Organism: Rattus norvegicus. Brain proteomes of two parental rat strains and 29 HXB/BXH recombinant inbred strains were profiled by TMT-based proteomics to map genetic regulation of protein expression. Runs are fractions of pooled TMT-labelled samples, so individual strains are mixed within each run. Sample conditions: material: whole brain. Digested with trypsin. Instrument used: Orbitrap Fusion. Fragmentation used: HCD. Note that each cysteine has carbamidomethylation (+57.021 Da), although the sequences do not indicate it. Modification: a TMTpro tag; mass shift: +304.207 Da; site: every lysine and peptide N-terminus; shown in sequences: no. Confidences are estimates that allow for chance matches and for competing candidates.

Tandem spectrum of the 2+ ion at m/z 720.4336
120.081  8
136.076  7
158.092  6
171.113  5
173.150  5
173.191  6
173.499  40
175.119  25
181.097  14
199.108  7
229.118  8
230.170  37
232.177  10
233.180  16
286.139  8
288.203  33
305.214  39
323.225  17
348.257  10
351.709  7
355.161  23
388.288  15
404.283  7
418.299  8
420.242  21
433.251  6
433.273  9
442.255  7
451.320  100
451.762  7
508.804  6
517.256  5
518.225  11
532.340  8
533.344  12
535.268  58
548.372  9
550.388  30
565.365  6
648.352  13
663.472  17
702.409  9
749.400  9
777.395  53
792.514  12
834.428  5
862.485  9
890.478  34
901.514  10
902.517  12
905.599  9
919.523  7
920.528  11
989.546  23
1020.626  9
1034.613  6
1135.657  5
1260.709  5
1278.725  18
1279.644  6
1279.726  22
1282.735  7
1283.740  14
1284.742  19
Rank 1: DDIELVK
Confidence: secure
Other candidates: none close
Modified residues: only the fixed ones; Chemical formula: C52[13C]14H112N10[15N]4O20; Theoretical neutral mass: 1438.8528 Da; Precursor error: -0.1 ppm; Share of listed intensity explained: 44%; Backbone bonds with an ion: 6 of 6; Neutral mass: 1438.853 Da; Stretches of unproven order: none
What each peak is:
  451.32 y1
  550.39 y2
  663.47 y3
  792.51 y4
  905.60 y5
  1020.63 y6
  420.24 b1
  535.27 b2
  648.35 b3
  777.40 b4
  890.48 b5
  989.55 b6
  517.26 b2-18
  749.40 a4
  862.49 a5
  305.21 tag ion